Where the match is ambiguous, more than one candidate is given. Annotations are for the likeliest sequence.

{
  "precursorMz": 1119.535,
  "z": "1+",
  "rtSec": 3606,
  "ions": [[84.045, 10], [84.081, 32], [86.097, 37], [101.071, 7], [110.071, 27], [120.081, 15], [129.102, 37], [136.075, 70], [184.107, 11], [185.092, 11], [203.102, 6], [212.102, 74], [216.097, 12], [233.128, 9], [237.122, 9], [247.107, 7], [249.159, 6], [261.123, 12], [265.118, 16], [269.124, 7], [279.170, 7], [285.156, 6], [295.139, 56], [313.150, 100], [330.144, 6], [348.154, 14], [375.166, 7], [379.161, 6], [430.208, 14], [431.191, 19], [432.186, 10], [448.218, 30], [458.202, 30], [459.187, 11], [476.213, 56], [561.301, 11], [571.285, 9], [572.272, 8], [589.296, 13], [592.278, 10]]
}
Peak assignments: 86.097 is immonium L/I | 120.081 is immonium F | 136.075 is immonium Y | 203.102 is b2 | 279.170 is y2
Rank 1: TTYPNTYIF, moderate or ISM[Oxidation]QIVGPSDG, very low
Different peptides fit this precursor.

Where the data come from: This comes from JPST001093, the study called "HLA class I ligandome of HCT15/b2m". Organism: Homo sapiens. Immunopeptidomics study profiling the HLA class I ligandome (peptides presented by HLA class I) of the colorectal cancer cell line HCT15 carrying beta-2-microglobulin (HCT15/b2m). HLA class I complexes were immunoprecipitated with the W6/32 antibody and the eluted peptides analysed by LC-MS/MS; a single run is deposited. Protease digestion: not performed. The spectra were recorded on Q Exactive.